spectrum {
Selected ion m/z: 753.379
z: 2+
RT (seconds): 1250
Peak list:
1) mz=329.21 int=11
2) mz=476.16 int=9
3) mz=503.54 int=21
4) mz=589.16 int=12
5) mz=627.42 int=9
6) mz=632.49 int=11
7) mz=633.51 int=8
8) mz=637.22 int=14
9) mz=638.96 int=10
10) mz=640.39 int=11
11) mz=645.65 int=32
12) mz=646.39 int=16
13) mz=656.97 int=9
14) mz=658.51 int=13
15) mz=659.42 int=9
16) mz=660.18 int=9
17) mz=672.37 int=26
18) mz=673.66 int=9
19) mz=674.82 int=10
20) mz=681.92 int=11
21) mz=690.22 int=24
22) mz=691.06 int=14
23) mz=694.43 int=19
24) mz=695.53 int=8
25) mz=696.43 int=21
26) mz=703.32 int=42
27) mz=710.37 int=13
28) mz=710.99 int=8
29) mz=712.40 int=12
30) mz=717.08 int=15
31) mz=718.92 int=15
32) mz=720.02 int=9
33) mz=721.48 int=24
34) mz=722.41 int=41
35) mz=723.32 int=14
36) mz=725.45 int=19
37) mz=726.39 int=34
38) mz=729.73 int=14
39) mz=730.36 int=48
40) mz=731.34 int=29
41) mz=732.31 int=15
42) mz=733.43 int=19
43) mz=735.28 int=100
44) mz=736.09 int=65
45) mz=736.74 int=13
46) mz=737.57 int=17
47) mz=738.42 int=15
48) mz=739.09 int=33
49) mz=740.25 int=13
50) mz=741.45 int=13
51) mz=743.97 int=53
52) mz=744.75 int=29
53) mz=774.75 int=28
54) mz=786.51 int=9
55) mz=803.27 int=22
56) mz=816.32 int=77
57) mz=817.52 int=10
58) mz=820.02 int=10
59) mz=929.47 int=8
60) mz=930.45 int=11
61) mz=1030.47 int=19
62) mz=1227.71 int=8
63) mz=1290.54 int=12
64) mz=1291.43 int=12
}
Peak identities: 329.21 -> b3 | 476.16 -> b4 | 645.65 -> y12(2+) | 672.37 -> b6-H2O | 690.22 -> b6 | 691.06 -> b6 iso1 | 703.32 -> y7 | 743.97 -> prec-H2O(2+) | 803.27 -> b7 | 816.32 -> y8 | 929.47 -> y9 | 1030.47 -> y10 | 1290.54 -> y12 | 1291.43 -> y12 iso1
ID: SQLM[Oxidation]TILAEDSGPK
Est. probability: 99%
Modified residues: oxidation on M4
Elemental formula: C63H108N16O24S
Explained intensity: 28%
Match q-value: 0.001
Neutral mass: 1504.743 Da

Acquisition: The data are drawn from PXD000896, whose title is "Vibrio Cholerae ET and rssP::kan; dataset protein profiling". Sample organism: Vibrio cholerae. Sample details: strain: N16961 (El Tor O1); material: culture supernatant; genotype: wild type; medium: LB broth; fraction: gel segment 10. Protease: trypsin. Measured on LTQ Orbitrap Velos. Expect fragment mass errors of up to 0.5 m/z.